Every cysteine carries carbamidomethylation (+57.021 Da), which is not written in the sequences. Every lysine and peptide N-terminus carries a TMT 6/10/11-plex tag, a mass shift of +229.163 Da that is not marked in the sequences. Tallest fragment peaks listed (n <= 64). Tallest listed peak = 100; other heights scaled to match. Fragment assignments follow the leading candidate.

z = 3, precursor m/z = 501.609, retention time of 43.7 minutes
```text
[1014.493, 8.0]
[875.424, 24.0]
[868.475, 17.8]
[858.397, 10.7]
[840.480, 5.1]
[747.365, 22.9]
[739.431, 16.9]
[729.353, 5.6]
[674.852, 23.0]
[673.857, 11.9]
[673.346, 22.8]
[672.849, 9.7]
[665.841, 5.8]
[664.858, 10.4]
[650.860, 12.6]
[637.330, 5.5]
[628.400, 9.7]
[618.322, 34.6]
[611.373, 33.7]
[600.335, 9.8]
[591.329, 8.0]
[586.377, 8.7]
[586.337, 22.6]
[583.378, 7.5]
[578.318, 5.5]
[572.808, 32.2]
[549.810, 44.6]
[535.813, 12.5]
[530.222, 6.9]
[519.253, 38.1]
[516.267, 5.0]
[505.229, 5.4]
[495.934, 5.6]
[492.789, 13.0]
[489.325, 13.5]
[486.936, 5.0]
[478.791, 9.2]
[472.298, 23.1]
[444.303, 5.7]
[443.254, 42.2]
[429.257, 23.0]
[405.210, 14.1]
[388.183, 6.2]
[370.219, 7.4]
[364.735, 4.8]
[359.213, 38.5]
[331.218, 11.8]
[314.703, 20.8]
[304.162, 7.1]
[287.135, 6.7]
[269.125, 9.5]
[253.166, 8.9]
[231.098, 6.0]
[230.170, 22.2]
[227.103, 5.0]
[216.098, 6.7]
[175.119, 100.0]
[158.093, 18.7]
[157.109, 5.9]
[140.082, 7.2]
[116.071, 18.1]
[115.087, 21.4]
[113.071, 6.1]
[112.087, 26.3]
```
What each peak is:
- 175.119: y1 +R
- 304.162: y2 +E
- 405.210: y3 +T
- 519.253: y4 +N
- 618.322: y5 +V
- 747.365: y6 +E
- 875.424: y7 +Q
- 516.267: y8(2+) +R
- 572.808: y9(2+) +L
- 359.213: b1 +E
- 472.298: b2 +L
- 628.400: b3 +R
- 314.703: b3(2+)
- 443.254: b5(2+) +QE
- 492.789: b6(2+) +V
- 549.810: b7(2+) +N
- 600.335: b8(2+) +T
- 664.858: b9(2+) +E
- 157.109: y1-H2O
- 158.093: y1-NH3
- 287.135: y2-NH3
- 388.183: y3-NH3
- 729.353: y6-H2O
- 858.397: y7-NH3
- 1014.493: y8-NH3
- 611.373: b3-NH3
- 739.431: b4-NH3
- 370.219: b4-NH3(2+)
- 868.475: b5-NH3
- 591.329: b8-H2O(2+)
- 331.218: a1
- 444.303: a2
- 495.934: p-NH3(3+)
- 216.098: internal-NT
- 231.098: internal-TE
- 112.087: imm(R-NH3)
- 230.170: intact tag
Candidate: ELRQEVNTER (confidence 0.99)
PTMs: only the fixed ones; Theoretical neutral mass: 1501.8052 Da; Cleavages seen: 9 of 9; Protein: Aluminum tubes, isoform G (alt, Q960Y8); Taxon: Drosophila melanogaster; Precursor neutral mass: 1501.805 Da; Residues the ladder does not order: none

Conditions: The analysed material came from Drosophila melanogaster. Conditions of this sample: extract: iPOND streptavidin pull-down of EdU-labelled nascent chromatin; multiplexed conditions: EdU pulse and thymidine chase replicates. The protease used was trypsin. Fragmented using HCD.